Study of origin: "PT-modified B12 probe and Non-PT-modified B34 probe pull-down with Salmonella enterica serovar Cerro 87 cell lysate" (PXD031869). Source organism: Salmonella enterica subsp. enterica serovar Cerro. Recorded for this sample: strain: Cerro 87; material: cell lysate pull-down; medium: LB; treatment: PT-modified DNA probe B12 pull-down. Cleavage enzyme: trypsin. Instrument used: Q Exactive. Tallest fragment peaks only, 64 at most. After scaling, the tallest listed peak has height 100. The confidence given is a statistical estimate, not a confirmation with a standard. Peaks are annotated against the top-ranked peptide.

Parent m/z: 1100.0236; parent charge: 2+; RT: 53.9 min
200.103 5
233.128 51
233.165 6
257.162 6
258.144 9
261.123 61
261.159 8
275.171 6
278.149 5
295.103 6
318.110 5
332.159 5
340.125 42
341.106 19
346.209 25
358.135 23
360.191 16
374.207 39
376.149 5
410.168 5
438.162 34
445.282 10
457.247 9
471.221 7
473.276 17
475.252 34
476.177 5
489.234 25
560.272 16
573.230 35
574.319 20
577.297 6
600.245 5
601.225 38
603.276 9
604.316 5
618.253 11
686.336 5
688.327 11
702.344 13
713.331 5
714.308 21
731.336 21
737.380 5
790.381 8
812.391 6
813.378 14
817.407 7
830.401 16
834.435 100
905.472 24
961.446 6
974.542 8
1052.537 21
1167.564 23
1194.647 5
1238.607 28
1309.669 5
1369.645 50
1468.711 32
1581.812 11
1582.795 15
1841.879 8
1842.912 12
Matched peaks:
| m/z | ion |
|---|---|
| 275.171 | y2 +QK |
| 346.209 | y3 +A |
| 475.252 | y4 +E |
| 574.319 | y5 +V |
| 737.380 | y6 +Y |
| 834.435 | y7 +P |
| 905.472 | y8 +A |
| 1052.537 | y9 +F |
| 1167.564 | y10 +D |
| 1238.607 | y11 +A |
| 1369.645 | y12 +M |
| 1468.711 | y13 +V |
| 1581.812 | y14 +L |
| 358.135 | b4 |
| 618.253 | b6 +PY |
| 731.336 | b7 +L |
| 830.401 | b8 +V |
| 961.446 | b9 +M |
| 257.162 | y2-H2O |
| 258.144 | y2-NH3 |
| 457.247 | y4-H2O |
| 817.407 | y7-NH3 |
| 340.125 | b4-H2O |
| 341.106 | b4-NH3 |
| 438.162 | b5-NH3 |
| 600.245 | b6-H2O |
| 601.225 | b6-NH3 |
| 713.331 | b7-H2O |
| 714.308 | b7-NH3 |
| 812.391 | b8-H2O |
| 813.378 | b8-NH3 |
| 200.103 | int. AQ |
| 233.128 | int. PY-CO |
| 261.123 | int. PY |
| 318.110 | int. MAD |
| 332.159 | int. APY |
| 360.191 | int. PYV |
| 374.207 | int. PYL |
| 376.149 | int. DPY |
| 473.276 | int. PYLV |
| 489.234 | int. DPYL |
| 560.272 | int. PYVEA |
| 604.316 | int. PYLVM |
| 688.327 | int. PYVEAQ |
Proposed sequence: QGGDPYLVMADFAPYVEAQK
Certainty: 99%
PTMs: none
Chemical formula: C100H147N23O31S
Calculated monoisotopic mass: 2198.0354 Da
Precursor mass error: -1.3 ppm
Share of listed intensity explained: 84%
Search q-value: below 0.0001
Order not shown by the fragments: Q1-D4, P5-Y6, Q19-K20